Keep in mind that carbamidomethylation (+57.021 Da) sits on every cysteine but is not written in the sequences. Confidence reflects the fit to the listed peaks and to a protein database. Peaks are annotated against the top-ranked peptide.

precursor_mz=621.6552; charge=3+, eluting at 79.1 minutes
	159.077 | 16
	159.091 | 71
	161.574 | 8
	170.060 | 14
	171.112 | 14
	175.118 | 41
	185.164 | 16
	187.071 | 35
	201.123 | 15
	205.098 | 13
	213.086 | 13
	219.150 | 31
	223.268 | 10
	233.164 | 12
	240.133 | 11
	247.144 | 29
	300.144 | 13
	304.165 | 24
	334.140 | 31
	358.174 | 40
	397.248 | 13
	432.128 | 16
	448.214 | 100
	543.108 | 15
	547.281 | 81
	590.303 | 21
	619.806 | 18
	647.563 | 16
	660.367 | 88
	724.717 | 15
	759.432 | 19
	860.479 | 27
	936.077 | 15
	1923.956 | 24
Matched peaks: 175.118 = y1+; 304.165 = y2+; 448.214 = y4+; 547.281 = y5+; 660.367 = y6+; 759.432 = y7+; 860.479 = y8+; 187.071 = b2+; 334.140 = b3+; 159.077 = a2+; 171.112 = int(LG); 201.123 = int(TV)
Proposed peptide: GEFLGLADAETVLVGSER (99%)
PTMs: none; Molecular formula: C81H131N21O29; Calculated mass: 1861.9422 Da; Source protein: chitin synthase (MMYC01_202225, A0A175WEW8); Species: Madurella mycetomatis; Observed mass: 1861.944 Da; Termini: one end was not made by the enzyme

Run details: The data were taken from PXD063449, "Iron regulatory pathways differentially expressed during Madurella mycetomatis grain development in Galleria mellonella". The sample comes from Madurella mycetomatis. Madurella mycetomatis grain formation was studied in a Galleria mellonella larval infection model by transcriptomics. Sample details: strain: MM55; material: mycelia; treatment: iron limitation; time: 7 days; medium: iron-deplete yeast nitrogen base with glucose and glutamine, pH 6.5; extract: SDS lysate, FASP tryptic digest. Enzyme: trypsin. Fragmentation was carried out by HCD, with Q Exactive as the instrument.